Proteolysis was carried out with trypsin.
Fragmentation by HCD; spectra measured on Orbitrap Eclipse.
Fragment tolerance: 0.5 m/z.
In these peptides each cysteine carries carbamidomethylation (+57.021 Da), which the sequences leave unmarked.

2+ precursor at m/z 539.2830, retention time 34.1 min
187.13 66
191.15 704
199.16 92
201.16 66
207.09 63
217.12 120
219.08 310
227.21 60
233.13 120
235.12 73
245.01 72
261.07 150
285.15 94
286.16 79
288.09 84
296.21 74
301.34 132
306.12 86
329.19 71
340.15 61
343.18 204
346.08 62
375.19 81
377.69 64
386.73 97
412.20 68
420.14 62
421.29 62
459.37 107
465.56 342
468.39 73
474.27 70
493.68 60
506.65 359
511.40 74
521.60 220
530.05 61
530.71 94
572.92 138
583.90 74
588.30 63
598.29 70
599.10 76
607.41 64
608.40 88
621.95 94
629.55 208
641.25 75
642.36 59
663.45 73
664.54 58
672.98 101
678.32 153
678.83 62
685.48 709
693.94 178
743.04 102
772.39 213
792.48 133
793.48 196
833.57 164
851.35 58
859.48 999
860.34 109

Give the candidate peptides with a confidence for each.
1. AFSSPELQAK (confidence 0.99)

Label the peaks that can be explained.
a2 = 191.15 | b2 = 219.08 | b3-H2O = 288.09 | b3 = 306.12 | y3-NH3 = 329.19 | y6++ = 343.18 | y3 = 346.08 | b4-H2O = 375.19 | y7++ = 386.73 | y4 = 459.37 | y5 = 588.30 | y6 = 685.48 | y7 = 772.39 | y8 = 859.48

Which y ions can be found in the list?
y3, y4, y5, y6, y7 and y8.